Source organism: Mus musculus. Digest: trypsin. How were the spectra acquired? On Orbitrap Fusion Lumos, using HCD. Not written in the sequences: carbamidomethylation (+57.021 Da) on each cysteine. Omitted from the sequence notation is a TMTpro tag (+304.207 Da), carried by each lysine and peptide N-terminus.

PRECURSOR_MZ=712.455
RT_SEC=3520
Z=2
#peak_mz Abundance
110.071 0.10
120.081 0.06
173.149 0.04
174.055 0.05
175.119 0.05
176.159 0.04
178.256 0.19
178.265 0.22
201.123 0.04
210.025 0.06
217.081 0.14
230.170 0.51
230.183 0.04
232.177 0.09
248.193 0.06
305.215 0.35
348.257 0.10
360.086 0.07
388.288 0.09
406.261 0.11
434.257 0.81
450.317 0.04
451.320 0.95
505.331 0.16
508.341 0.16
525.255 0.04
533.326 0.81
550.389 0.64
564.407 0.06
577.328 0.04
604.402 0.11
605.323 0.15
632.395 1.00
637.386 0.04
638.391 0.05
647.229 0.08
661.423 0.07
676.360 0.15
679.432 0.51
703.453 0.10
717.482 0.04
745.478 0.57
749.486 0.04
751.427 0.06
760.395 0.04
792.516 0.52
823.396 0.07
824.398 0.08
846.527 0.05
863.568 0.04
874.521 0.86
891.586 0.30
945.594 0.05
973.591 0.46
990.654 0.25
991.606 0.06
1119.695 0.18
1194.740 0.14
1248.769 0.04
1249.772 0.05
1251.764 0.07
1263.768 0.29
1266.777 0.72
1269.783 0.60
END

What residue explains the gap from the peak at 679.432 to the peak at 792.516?
Between the peaks lies a gap of 113.084, matching leucine or isoleucine (L/I), for which the residue mass is 113.084.

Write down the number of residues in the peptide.
Length: 7 residues.

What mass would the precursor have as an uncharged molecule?
M = (m/z − 1.00728) × 2 = 1422.895 Da.

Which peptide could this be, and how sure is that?
EVVLEVK
Reliability: 99%

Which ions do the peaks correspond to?
305.215: whole tag
406.261: a1
434.257: b1
451.320: y1
505.331: a2
533.326: b2
550.389: y2
604.402: a3
632.395: b3
661.423: y3-H2O
679.432: y3
703.453: precursor-H2O(2+)
717.482: a4
745.478: b4
792.516: y4
846.527: a5
874.521: b5
891.586: y5
945.594: a6
973.591: b6
990.654: y6

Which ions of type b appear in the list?
b1, b2, b3, b4, b5 and b6.